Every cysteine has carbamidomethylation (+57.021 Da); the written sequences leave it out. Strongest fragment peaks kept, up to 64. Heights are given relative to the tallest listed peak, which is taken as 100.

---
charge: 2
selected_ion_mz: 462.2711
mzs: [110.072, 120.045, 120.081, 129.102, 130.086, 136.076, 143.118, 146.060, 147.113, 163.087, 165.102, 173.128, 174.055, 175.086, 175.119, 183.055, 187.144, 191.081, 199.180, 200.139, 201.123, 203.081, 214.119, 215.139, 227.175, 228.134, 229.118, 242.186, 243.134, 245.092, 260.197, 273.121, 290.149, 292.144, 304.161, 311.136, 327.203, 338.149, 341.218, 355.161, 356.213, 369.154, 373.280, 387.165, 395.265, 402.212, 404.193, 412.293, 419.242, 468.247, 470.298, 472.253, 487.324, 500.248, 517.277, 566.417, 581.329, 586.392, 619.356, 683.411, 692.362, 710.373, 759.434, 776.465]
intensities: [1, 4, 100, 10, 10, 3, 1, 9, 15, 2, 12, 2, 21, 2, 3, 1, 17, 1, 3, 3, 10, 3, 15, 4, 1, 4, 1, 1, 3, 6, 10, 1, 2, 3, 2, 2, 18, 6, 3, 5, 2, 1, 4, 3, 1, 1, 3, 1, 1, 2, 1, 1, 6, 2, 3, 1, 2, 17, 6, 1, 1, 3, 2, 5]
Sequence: FW[Trp->Kynurenin]VNLIK (strong, 90%)
Modified residues: oxidation to kynurenine on W2 | Mass error: +0.0 ppm | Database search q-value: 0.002
Fragment ions:
* 120.081 = F immonium
* 327.203 = int. VNL
* 586.392 = y_5
* 214.119 = int. VN
* 147.113 = y_1
* 129.102 = y_1-H2O
* 130.086 = y_1-NH3
* 260.197 = y_2
* 487.324 = y_4
* 338.149 = b_2
* 776.465 = y_6
* 228.134 = int. NL
* 373.280 = y_3
* 404.193 = int. W[Trp->Kynurenin]VN
* 517.277 = int. W[Trp->Kynurenin]VNL
* 199.180 = int. LI-CO
* 341.218 = int. NLI
* 200.139 = int. NL-CO
* 759.434 = y_6-NH3
* 290.149 = int. W[Trp->Kynurenin]V
* 227.175 = int. LI
* 470.298 = y_4-NH3
* 242.186 = y_2-H2O

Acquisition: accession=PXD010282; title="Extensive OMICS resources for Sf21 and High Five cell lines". Organisms in this study: Spodoptera frugiperda and Trichoplusia ni. Digestion enzyme: trypsin. Note that fragments of known charge are reported as if singly charged.